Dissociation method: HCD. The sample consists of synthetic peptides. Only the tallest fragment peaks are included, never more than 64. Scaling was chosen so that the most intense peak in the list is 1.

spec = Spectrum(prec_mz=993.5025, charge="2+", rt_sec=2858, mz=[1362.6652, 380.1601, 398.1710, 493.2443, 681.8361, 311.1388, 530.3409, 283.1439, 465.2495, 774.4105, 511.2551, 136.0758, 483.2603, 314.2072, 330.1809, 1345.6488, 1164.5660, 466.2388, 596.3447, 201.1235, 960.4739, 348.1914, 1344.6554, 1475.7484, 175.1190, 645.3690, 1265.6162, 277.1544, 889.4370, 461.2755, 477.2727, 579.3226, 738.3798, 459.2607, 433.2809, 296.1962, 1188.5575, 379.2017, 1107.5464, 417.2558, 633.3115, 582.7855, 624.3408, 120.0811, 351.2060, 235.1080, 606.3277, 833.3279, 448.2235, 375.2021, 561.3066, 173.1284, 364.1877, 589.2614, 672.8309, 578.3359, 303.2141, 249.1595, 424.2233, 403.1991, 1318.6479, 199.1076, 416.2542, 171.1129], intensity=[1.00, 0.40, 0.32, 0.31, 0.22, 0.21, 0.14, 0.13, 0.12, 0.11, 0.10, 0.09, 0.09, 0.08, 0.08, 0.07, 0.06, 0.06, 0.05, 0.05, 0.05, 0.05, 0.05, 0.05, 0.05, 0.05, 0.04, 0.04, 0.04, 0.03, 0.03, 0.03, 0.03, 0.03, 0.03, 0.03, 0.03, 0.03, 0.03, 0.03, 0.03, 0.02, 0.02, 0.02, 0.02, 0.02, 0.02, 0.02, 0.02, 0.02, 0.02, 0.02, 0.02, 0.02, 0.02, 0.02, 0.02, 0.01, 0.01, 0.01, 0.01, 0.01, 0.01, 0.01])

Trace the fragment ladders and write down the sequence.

Precursor m/z 993.5025, charge 2+, neutral mass 1984.990 Da.

y ions: C-terminus first, starting mass water plus a proton (19.018):
y1 175.1190: +156.1012 = R
y2 303.2141: +128.0951 = K
y3 417.2558: +114.0417 = N
y4 530.3409: +113.0851 = L/I
y5 645.3690: +115.0281 = D
y6 774.4105: +129.0415 = E
y7 889.4370: +115.0265 = D
y8 960.4739: +71.0369 = A
y9 1107.5464: +147.0725 = F
y10 1164.5660: +57.0196 = G
y11 1265.6162: +101.0502 = T
y12 1362.6652: +97.0490 = P
y13 1475.7484: +113.0832 = L/I
From the last y ion up to MH+: 510.25 = an unresolved gap

b ions: N-terminus first, starting mass one proton (1.007):
b2 311.1388: +310.1315 = a gap, perhaps F + Y
b3 398.1710: +87.0322 = S
b4 511.2551: +113.0841 = L/I
b5 624.3408: +113.0857 = L/I

Combined: <310.1315>SLLPTGFADEDLNKR. These steps give only the mass of each gap. I and L are not distinguished.

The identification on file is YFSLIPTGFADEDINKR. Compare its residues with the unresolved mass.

310.1315 = YF (calculated 310.132)
Calculated mass 1984.989 Da; observed 1984.990 Da.

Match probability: 99%
What each peak is: 175.1190: y1 +R, 303.2141: y2 +K, 417.2558: y3 +N, 530.3409: y4 +I, 645.3690: y5 +D, 774.4105: y6 +E, 889.4370: y7 +D, 960.4739: y8 +A, 1107.5464: y9 +F, 1164.5660: y10 +G, 582.7855: y10^2, 1265.6162: y11 +T, 633.3115: y11^2, 1362.6652: y12 +P, 681.8361: y12^2, 1475.7484: y13 +I, 738.3798: y13^2, 311.1388: b2 +YF, 398.1710: b3 +S, 511.2551: b4 +L, 624.3408: b5 +I, 1344.6554: y12-H2O, 1345.6488: y12-NH3, 672.8309: y12-H2O^2, 380.1601: b3-H2O, 493.2443: b4-H2O, 606.3277: b5-H2O, 283.1439: a2, 483.2603: a4, 596.3447: a5, 171.1129: PT-CO internal, 173.1284: SL-CO internal, 199.1076: PT internal, 201.1235: SL internal, 235.1080: FS internal, 296.1962: SLI-H2O internal, 314.2072: SLI internal, 330.1809: FSL-H2O internal, 348.1914: FSL internal, 403.1991: PTGF internal, 461.2755: FSLI internal, 589.2614: PTGFAD internal, 120.0811: imm(F), 136.0758: imm(Y)